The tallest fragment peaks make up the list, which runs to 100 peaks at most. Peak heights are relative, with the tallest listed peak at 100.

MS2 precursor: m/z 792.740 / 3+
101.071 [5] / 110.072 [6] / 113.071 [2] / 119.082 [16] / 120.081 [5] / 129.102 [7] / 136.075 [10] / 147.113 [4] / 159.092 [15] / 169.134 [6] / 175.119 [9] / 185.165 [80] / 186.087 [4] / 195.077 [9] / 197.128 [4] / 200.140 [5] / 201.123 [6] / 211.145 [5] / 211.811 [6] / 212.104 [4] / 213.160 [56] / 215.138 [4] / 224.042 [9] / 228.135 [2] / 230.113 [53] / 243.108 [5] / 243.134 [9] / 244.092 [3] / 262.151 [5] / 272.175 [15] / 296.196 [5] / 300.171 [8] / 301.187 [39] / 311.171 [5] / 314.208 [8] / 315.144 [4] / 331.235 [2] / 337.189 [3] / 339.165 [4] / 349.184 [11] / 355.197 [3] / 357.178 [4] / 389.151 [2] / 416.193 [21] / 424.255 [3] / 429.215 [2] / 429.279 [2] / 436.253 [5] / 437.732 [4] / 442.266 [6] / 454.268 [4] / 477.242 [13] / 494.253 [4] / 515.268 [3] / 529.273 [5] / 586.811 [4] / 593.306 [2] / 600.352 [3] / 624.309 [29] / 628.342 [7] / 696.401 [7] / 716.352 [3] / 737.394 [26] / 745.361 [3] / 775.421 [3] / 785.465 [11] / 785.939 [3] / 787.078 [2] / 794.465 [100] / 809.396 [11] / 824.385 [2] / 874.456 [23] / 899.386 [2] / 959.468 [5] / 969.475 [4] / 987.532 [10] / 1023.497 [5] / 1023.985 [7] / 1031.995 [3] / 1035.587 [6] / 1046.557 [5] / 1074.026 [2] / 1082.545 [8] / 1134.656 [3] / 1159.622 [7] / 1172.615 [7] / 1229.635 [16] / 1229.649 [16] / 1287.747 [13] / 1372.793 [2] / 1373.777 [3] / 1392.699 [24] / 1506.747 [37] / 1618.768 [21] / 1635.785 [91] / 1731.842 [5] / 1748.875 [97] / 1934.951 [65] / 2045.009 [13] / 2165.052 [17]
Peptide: IVTQWIENYGGQLHLFQSSR - confident
Calculated mass: 2375.2022 Da
Intensity explained: 71%
Bond coverage: 17 of 19
Source protein: Uncharacterized protein YfhJ (yfhJ, O31578)
Residues: 55-74
Annotation: 175.119 -> y1; 262.151 -> y2; 349.184 -> y3; 477.242 -> y4; 624.309 -> y5; 737.394 -> y6; 874.456 -> y7; 437.732 -> y7^2; 987.532 -> y8; 1172.615 -> y10; 586.811 -> y10^2; 1229.635 -> y11; 1392.699 -> y12; 1506.747 -> y13; 1635.785 -> y14; 1748.875 -> y15; 1934.951 -> y16; 1082.545 -> y18^2; 213.160 -> b2; 314.208 -> b3; 442.266 -> b4; 628.342 -> b5; 429.215 -> y7-NH3^2; 745.361 -> y13-NH3^2; 1618.768 -> y14-NH3; 809.396 -> y14-H2O^2; 1731.842 -> y15-NH3; 959.468 -> y16-NH3^2; 2045.009 -> y17-H2O; 1023.497 -> y17-NH3^2; 1074.026 -> y18-NH3^2; 296.196 -> b3-H2O; 424.255 -> b4-H2O; 185.165 -> a2; 600.352 -> a5; 186.087 -> int(GQ); 201.123 -> int(VT); 212.104 -> int(TQ-H2O); 215.138 -> int(IE-CO); 230.113 -> int(TQ); 243.108 -> int(GGQ); 243.134 -> int(IE); 244.092 -> int(EN); 272.175 -> int(WI-CO); 300.171 -> int(WI); 315.144 -> int(QW); 339.165 -> int(IEN-H2O); 357.178 -> int(IEN); 416.193 -> int(TQW); 529.273 -> int(TQWI); 101.071 -> imm(Q); 110.072 -> imm(H); 120.081 -> imm(F); 136.075 -> imm(Y); 159.092 -> imm(W)

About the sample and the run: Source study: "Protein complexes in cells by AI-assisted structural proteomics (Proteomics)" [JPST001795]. The sample is from Bacillus subtilis subsp. subtilis str. 168. In-cell crosslinking mass spectrometry (DSSO crosslinker) and co-fractionation mass spectrometry were combined to identify protein–protein interactions in Bacillus subtilis 168. The interactions were then modelled with AlphaFold-Multimer. A whole-cell label-free proteome of untreated cells was used to estimate protein abundance. Sample conditions: strain: 168. Protease used: trypsin. MS instrument: Q Exactive.